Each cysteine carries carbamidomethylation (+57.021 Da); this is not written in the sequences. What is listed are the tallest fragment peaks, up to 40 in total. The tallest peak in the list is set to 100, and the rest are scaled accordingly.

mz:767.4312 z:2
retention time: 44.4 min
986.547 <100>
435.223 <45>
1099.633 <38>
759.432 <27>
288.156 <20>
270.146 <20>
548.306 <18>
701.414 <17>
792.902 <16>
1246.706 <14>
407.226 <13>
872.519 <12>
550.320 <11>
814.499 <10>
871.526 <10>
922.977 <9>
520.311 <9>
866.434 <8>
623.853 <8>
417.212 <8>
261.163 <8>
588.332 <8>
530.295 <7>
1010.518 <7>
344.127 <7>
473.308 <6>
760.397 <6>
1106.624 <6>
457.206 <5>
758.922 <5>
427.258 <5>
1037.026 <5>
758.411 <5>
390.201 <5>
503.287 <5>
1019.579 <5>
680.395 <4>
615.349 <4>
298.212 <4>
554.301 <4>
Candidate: SSIFIN(deam)GILDNLVK (95%)
Modifications: deamidation on N6; Elemental formula: C70H116N16O22; Calculated mass: 1532.8450 Da; Precursor mass error: +1.8 ppm; Intensity explained: 73%; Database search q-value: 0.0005; Precursor neutral mass: 1532.848 Da
Assigned peaks:
986.547 <100> y(9)
435.223 <45> b(4)
1099.633 <38> y(10)
759.432 <27> n/a
288.156 <20> b(3)
270.146 <20> b(3)-18
548.306 <18> b(5)
701.414 <17> y(6)
792.902 <16> n/a
1246.706 <14> y(11)
407.226 <13> a(4)
872.519 <12> n/a
550.320 <11> y(10)(2+)
814.499 <10> y(7)
871.526 <10> y(8)
922.977 <9> n/a
520.311 <9> a(5)
866.434 <8> n/a
623.853 <8> y(11)(2+)
417.212 <8> b(4)-18
261.163 <8> n/a
588.332 <8> y(5)
530.295 <7> b(5)-18
1010.518 <7> n/a
344.127 <7> n/a
473.308 <6> y(4)
760.397 <6> n/a
1106.624 <6> n/a
457.206 <5> n/a
758.922 <5> precursor-17(2+)
427.258 <5> y(8)-18(2+)
1037.026 <5> n/a
758.411 <5> n/a
390.201 <5> n/a
503.287 <5> n/a
1019.579 <5> n/a
680.395 <4> y(12)(2+)
615.349 <4> y(11)-17(2+)
298.212 <4> n/a
554.301 <4> n/a

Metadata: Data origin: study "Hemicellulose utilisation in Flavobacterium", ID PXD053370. The sample was prepared from Flavobacterium sp. F52. Experimental condition: material: whole cells; medium: minimal A medium with glucose. The peptides result from digestion with trypsin. These spectra were measured on Orbitrap Fusion.